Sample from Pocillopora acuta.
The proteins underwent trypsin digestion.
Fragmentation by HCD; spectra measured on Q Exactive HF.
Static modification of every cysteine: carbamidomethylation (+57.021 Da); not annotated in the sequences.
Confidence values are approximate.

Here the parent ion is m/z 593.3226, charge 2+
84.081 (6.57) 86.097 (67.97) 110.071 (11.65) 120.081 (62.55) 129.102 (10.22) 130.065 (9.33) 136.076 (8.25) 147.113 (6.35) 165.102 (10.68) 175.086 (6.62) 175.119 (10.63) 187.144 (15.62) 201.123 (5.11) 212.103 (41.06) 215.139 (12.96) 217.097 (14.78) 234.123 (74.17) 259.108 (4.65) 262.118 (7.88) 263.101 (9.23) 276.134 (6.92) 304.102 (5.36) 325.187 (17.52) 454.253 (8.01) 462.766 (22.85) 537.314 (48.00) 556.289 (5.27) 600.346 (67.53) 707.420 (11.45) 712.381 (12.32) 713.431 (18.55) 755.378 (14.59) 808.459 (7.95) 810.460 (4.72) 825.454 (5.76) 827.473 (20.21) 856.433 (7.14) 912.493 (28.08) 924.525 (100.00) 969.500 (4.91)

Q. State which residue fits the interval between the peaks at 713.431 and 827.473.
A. The gap is 114.042, which matches asparagine (N), residue mass 114.043.

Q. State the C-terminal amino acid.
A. Arginine (R).

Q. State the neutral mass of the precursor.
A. The calculation (m/z − 1.00728) × 2 returns 1184.631 Da.

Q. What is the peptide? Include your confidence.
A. NFPNLPNLTR
Est. probability: 99%

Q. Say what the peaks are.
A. {"86.097": "imm. L/I", "120.081": "imm. F", "175.119": "y1", "187.144": "internal LT-CO", "212.103": "internal PN", "215.139": "internal LT", "234.123": "a2", "262.118": "b2", "325.187": "internal PNL", "454.253": "y8-NH3++", "462.766": "y8++", "600.346": "y5", "713.431": "y6", "827.473": "y7", "924.525": "y8"}